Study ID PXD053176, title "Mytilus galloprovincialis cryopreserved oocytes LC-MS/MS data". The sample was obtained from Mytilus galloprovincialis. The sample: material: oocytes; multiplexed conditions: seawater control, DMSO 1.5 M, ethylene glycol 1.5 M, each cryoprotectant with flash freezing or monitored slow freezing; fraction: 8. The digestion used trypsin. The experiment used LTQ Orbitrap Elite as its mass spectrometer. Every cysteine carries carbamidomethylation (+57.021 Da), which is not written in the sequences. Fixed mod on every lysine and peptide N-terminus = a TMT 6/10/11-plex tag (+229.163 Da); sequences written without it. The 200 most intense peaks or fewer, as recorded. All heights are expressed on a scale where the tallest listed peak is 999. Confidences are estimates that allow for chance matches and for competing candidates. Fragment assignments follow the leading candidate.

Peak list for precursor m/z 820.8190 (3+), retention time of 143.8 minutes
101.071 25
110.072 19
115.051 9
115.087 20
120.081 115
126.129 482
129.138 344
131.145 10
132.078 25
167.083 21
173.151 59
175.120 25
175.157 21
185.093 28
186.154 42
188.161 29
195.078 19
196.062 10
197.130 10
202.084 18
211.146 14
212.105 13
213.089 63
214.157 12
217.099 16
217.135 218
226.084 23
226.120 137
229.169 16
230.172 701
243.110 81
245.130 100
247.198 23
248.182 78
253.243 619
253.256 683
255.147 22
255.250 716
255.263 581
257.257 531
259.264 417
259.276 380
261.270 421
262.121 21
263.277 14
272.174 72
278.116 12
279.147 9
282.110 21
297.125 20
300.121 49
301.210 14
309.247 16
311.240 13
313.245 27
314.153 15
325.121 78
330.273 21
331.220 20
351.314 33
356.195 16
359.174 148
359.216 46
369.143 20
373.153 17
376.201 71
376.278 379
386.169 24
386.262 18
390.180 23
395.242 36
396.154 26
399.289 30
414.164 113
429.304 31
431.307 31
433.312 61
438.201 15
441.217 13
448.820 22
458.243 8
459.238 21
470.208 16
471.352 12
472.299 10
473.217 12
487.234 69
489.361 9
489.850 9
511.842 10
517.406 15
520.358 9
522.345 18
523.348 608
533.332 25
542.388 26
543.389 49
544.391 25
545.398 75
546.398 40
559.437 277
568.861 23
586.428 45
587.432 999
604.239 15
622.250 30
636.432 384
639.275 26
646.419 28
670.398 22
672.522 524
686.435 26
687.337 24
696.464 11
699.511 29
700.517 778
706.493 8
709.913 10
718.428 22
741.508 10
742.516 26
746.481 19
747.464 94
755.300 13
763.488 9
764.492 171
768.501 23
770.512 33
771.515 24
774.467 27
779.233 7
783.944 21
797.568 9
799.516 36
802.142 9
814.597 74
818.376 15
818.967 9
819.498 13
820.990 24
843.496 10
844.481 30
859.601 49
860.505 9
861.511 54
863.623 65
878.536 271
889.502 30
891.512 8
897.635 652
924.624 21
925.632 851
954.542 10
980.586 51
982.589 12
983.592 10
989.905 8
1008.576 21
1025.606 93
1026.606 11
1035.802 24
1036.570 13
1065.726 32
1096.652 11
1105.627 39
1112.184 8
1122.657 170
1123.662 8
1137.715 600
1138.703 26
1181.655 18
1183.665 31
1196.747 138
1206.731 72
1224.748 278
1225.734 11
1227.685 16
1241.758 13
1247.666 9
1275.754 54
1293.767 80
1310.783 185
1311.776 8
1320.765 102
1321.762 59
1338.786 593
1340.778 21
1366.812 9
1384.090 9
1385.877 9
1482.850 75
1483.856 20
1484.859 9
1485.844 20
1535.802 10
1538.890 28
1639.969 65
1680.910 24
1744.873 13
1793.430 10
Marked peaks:
376.278  y1 +K
523.348  y2 +F
636.432  y3 +L
764.492  y4 +Q
878.536  y5 +N
1025.606  y6 +F
1122.657  y7 +P
587.432  b1 +K
700.517  b2 +I
797.568  b3 +P
399.289  b3 2+
925.632  b4 +Q
511.842  b5 2+ +P
1137.715  b6 +D
1224.748  b7 +S
1338.786  b8 +N
718.428  b9 2+ +P
746.481  y4-H2O
747.464  y4-NH3
861.511  y5-NH3
1008.576  y6-NH3
1105.627  y7-NH3
1206.731  b7-H2O
1320.765  b8-H2O
709.913  b9-NH3 2+
559.437  a1
672.522  a2
897.635  a4
1196.747  a7
185.093  int(PD-CO)
202.084  int(SN)
211.146  int(IP)
212.105  int(NP)
213.089  int(PD)
217.135  int(PF-CO)
226.120  int(PQ)
243.110  int(NQ)
245.130  int(PF)
262.121  int(FN)
282.110  int(PDS-H2O)
300.121  int(PDS)
356.195  int(NQL)
359.174  int(NPF)
390.180  int(FNQ)
414.164  int(PDSN)
438.201  int(PQPD)
473.217  int(NPFN)
487.234  int(PFNQ)
639.275  int(PQPDSN)
101.071  imm Q
120.081  imm F
230.172  intact tag
126.129  tag reporter
129.138  tag reporter
131.145  tag reporter
1026.606  y6 isotope
1123.662  y7 isotope
1321.762  b8-H2O isotope
Match: KIPQPDSNPFNQLFK (confidence 99%)
Monoisotopic mass: 2459.4145 Da
Mass error: +8.4 ppm
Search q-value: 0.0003
Organism: Mytilus galloprovincialis
Order taken from the database: none